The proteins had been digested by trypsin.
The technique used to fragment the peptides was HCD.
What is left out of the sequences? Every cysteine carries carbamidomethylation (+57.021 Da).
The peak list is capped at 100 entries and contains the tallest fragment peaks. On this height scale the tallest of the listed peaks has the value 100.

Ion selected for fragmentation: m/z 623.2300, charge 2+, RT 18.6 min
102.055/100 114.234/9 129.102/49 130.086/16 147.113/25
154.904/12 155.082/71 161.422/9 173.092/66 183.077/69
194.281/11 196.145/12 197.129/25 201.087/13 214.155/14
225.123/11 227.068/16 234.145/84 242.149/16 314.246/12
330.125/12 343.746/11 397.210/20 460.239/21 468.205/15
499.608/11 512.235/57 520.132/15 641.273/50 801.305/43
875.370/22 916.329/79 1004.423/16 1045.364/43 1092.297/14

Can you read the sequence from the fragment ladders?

The precursor ion (m/z 623.2300, charge 2+) has a neutral mass of 1244.445 Da.

Here is the y series, read from the C-terminus and starting from water plus a proton (19.018):
y1 147.113: +128.095 = K
y2 234.145: +87.032 = S
y3 397.210: +163.065 = Y
y4 512.235: +115.025 = D
y5 641.273: +129.038 = E
y6 801.305: +160.032 = C(+57.02)
y7 916.329: +115.024 = D
y8 1045.364: +129.035 = E
Remainder from the last y ion to MH+: 200.09 = tentatively A + E, order unknown

b fragments, read from the N-terminus, starting with one proton (1.007):
b2 201.087: +200.080 = tentatively A + E, order unknown
b3 330.125: +129.038 = E

Together the steps give <200.080>EDCEDYSK, with each open stretch written as its mass.

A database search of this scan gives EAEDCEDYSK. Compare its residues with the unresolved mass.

- EA: calculated 200.080, observed 200.080
Calculated mass 1244.450 Da; observed 1244.445 Da.

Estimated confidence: almost certain
What each peak is:
- 102.055: a1
- 129.102: y1-H2O
- 130.086: y1-NH3
- 147.113: y1
- 173.092: a2
- 183.077: b2-H2O
- 201.087: b2
- 234.145: y2
- 330.125: b3
- 397.210: y3
- 512.235: y4
- 520.132: DCED internal
- 641.273: y5
- 801.305: y6
- 916.329: y7
- 1045.364: y8